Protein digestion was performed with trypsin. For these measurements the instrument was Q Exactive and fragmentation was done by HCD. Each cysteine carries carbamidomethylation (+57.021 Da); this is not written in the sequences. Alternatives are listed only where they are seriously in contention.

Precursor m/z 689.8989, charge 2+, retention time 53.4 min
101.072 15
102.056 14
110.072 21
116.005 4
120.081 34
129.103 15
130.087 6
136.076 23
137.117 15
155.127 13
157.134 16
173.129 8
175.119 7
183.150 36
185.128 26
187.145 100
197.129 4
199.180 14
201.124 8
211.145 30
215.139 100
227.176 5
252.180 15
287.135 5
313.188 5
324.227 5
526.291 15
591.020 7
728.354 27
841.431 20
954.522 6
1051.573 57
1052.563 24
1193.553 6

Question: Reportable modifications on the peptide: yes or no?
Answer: Affirmative: a heavy SILAC label on K12.

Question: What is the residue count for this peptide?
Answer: 12 amino acid residues.

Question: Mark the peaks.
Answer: 187.145 is a2; 215.139 is b2; 1051.573 is y9; 183.150 is int. IP-CO; 211.145 is int. IP; 728.354 is y6; 841.431 is y7; 526.291 is y9 2+; 101.072 is imm(Q); 137.117 is y1-H2O; 252.180 is y2; 199.180 is int. II-CO; 155.127 is y1; 201.124 is int. IS; 173.129 is int. IS-CO; 954.522 is y8; 324.227 is int. IIP; 227.176 is int. II; 197.129 is b2-H2O

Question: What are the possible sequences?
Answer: TIIPLISQCTPK(+8)
Reliability: 0.99

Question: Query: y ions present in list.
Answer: y1, y2, y6, y7, y8 and y9.

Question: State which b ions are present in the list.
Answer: b2.

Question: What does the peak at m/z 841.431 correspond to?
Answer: The signal at m/z 841.431 is annotated y7: the last 7 residues (ISQCTPK), charge 1+.